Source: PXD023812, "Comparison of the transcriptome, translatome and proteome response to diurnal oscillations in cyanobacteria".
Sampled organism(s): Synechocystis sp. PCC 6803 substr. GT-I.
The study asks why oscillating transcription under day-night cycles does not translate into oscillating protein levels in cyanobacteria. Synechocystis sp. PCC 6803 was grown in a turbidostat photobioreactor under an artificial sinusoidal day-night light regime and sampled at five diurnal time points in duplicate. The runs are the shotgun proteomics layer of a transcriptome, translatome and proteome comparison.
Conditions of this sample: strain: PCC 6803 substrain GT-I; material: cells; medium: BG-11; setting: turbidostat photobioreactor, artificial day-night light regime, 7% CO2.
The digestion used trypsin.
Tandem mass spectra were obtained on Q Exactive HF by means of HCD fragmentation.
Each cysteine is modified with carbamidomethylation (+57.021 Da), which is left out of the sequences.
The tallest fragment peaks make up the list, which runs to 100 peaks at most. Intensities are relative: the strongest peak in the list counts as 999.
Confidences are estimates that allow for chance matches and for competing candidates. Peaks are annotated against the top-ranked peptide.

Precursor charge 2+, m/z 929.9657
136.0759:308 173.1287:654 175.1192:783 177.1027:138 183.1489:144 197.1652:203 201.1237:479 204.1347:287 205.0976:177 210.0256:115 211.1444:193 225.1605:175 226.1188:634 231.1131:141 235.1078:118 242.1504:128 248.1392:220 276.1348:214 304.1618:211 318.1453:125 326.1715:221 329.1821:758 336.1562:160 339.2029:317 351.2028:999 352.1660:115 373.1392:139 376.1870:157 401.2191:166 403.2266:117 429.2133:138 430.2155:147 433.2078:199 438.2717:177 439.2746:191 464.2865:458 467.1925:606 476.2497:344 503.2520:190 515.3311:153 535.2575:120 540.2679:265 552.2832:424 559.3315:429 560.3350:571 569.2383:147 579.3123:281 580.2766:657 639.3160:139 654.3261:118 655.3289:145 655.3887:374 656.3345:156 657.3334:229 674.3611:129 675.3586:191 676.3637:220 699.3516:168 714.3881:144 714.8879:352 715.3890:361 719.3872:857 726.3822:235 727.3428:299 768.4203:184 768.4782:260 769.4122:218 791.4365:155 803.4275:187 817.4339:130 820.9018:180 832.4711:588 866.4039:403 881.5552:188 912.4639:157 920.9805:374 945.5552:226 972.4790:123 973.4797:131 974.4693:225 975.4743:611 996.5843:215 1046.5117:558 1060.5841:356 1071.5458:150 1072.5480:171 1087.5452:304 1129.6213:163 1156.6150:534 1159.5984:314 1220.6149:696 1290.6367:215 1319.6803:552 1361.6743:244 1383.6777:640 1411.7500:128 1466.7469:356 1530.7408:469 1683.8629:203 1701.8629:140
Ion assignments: 175.12 (y1) | 515.33 (y4) | 719.39 (y6) | 832.47 (y7) | 945.56 (y8) | 1060.58 (y9) | 1220.61 (y10) | 1383.68 (y11) | 1530.74 (y12) | 201.12 (b2) | 329.18 (b3) | 476.25 (b4) | 639.32 (b5) | 655.39 (y6-CH4SO) | 768.48 (y7-CH4SO) | 881.56 (y8-CH4SO) | 996.58 (y9-CH4SO) | 1156.62 (y10-CH4SO) | 1319.68 (y11-CH4SO) | 1466.75 (y12-CH4SO) | 820.90 (y13-H2O++) | 173.13 (a2) | 552.28 (internal LQFY) | 136.08 (immonium Y)
Possible peptides:
* SLQFYCDILGM[+15.9949]NLLR	very strong
Modified residues: oxidation on M11
Formula: C82H131N21O24S2
Calculated mass: 1857.9117 Da
Precursor mass error: +2.8 ppm
Bonds covered: 10 of 14
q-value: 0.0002
Source protein: Probable lactoylglutathione lyase (gloA, Q55595)
Species: Synechocystis sp.